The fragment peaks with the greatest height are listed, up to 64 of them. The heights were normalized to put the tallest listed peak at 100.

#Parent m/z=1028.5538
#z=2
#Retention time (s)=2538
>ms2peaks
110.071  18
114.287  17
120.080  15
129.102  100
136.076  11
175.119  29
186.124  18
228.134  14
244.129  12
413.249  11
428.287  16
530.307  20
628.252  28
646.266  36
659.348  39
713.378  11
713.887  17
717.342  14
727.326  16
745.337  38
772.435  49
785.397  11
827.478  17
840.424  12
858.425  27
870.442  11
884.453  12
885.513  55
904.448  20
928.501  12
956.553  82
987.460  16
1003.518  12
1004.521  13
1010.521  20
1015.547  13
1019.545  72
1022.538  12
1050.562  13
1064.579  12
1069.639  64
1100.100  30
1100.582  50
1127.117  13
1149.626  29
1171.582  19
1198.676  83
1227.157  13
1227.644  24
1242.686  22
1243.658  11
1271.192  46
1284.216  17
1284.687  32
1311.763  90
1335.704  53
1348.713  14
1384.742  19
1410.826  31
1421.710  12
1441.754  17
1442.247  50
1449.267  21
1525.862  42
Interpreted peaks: 1311.763 [y11], 1198.676 [y10], 956.553 [y8], 1019.545 [precursor-18^2], 1069.639 [y9], 885.513 [y7], 772.435 [y6], 1525.862 [y13], 659.348 [y5], 745.337 [b7], 646.266 [b6], 1284.687 [b12], 1410.826 [y12], 175.119 [y1], 628.252 [b6-18], 858.425 [b8], 530.307 [y4], 1171.582 [b11], 827.478 [y14^2], 727.326 [b7-18], 987.460 [b9], 228.134 [int. NL], 717.342 [a7], 928.501 [y16^2], 244.129 [int. DK]
ID: EASDKDVLELALIENLQR [very strong, 99%]
Modified residues: none
Monoisotopic mass: 2055.0848 Da
Precursor mass error: +4.0 ppm
Explained intensity: 53%
Protein match: ParB-like partition protein (Amuc_0133, B2ULT3)
Protein positions: 108-125
Protein's organism: Akkermansia muciniphila
Neutral mass: 2055.093 Da
Residues whose order the peaks leave open: E1-A2, S3-D4, N15-Q17

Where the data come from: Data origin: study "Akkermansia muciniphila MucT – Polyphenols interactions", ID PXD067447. Species sampled: Akkermansia muciniphila ATCC BAA-835. Conditions of this sample: strain: MucT (ATCC BAA-835); material: cells; medium: basal medium; treatment: vehicle control; time: 21 h. Peptides were produced with trypsin as the protease. Recorded with HCD fragmentation (instrument: Orbitrap Exploris 480).